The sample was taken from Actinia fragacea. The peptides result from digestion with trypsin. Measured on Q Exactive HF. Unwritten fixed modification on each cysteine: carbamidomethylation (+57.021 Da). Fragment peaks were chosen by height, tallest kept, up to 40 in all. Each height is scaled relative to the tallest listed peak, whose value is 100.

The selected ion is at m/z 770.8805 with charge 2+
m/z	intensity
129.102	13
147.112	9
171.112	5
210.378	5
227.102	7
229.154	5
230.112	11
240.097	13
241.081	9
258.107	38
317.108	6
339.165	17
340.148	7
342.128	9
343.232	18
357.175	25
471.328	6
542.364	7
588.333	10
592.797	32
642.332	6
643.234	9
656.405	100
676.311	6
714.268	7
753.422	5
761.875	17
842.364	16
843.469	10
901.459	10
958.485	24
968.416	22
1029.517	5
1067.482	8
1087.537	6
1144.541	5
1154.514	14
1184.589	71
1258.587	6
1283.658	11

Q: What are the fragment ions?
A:
1184.589  y10
258.107  b2
592.797  y10^2+
357.175  b3
343.232  y3
339.165  b3-18
761.875  parent-18^2+
240.097  b2-18
129.102  y1-18
230.112  a2
1283.658  y11
843.469  y7
147.112  y1
342.128  int PED
643.234  int PEDWD
241.081  b2-17
542.364  y5
714.268  int PEDWDA
227.102  int PE
340.148  b3-17
1087.537  y9
642.332  y11^2+
471.328  y4
229.154  y2-17

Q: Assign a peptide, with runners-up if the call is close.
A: QEVPEDWDAKPVK - 90%

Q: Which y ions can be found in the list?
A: y1, y3, y4, y5, y7, y9, y10 and y11.

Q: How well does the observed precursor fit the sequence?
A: Taking 770.8857 as the calculated m/z, the error equals -6.8 ppm.